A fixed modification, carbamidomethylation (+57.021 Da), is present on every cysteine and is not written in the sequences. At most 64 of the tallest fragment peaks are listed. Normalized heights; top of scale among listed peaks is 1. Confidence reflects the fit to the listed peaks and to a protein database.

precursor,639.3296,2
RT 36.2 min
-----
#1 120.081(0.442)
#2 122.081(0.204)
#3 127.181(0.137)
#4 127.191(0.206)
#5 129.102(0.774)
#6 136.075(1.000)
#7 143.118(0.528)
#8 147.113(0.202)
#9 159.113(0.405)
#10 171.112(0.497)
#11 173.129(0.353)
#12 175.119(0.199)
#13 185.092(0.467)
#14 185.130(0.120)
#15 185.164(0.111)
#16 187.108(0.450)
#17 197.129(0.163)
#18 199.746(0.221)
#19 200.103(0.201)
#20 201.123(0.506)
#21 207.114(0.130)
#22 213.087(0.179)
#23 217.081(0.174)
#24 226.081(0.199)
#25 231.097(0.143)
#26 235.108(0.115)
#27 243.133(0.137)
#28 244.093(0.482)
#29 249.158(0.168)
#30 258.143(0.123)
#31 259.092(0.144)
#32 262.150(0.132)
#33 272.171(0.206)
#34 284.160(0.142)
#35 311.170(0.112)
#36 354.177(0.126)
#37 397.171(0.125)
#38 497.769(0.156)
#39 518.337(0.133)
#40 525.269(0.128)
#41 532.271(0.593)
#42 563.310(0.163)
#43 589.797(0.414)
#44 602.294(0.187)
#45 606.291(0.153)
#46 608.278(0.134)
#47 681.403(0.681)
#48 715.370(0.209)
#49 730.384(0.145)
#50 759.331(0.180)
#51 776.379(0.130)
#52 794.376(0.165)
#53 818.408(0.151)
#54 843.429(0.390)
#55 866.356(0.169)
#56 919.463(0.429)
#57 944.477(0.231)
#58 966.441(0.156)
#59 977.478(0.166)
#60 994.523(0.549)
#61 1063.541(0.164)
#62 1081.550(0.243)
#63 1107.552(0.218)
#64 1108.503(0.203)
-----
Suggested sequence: AVYTQLESNPR, probability 99%
Mods: none
Calculated mass: 1276.6412 Da
Precursor mass error: +2.7 ppm
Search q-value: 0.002
Observed mass: 1276.645 Da
Residues the ladder does not order: A1-V2, E7-N9
Fragment matches: 136.075 [immonium Y], 143.118 [a2], 171.112 [b2], 175.119 [y1], 272.171 [y2], 602.294 [y5], 715.370 [y6], 843.429 [y7], 944.477 [y8], 1107.552 [y9]

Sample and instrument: The digestion used trypsin. The spectra were recorded with HCD fragmentation.